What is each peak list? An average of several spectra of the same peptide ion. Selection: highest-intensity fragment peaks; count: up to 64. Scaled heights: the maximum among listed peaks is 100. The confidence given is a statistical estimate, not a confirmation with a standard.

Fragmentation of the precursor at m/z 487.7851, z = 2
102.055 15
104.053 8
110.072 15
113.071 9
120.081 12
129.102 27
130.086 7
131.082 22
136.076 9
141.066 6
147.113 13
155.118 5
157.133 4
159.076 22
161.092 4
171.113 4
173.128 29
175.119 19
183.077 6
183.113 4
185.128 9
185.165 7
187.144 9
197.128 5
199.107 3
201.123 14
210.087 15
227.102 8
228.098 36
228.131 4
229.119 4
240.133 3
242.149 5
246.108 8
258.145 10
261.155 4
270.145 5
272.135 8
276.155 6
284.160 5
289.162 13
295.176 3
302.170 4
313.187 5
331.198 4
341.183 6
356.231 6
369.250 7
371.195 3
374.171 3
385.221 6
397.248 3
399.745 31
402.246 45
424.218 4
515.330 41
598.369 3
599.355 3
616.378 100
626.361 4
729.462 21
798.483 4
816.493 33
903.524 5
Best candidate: ASSLTIINR
Certainty: near certain, 99%
Chemical formula: C41H75N13O14 | Calculated mass: 973.5556 Da | Share of listed intensity explained: 65% | Cleavages seen: 8 of 8 | Protein match: Aspartate--tRNA ligase (aspS, P21889) | Residues: 96-104 | Residues whose order the peaks leave open: none
Peak annotations: 131.082 = a2 | 141.066 = b2-H2O | 159.076 = b2 | 173.128 = internal-SL-CO | 175.119 = y1 | 183.113 = internal-SL-H2O | 201.123 = internal-SL | 228.098 = b3-H2O | 228.131 = internal-IN | 246.108 = b3 | 272.135 = y2-NH3 | 284.160 = internal-SLT-H2O | 289.162 = y2 | 302.170 = internal-SLT | 341.183 = b4-H2O | 356.231 = y6-H2O^2 | 385.221 = y3-NH3 | 399.745 = y7-H2O^2 | 402.246 = y3 | 515.330 = y4 | 598.369 = y5-H2O | 599.355 = y5-NH3 | 616.378 = y5 | 729.462 = y6 | 798.483 = y7-H2O | 816.493 = y7 | 903.524 = y8

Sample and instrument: Species: Escherichia coli. The method of fragmentation was HCD.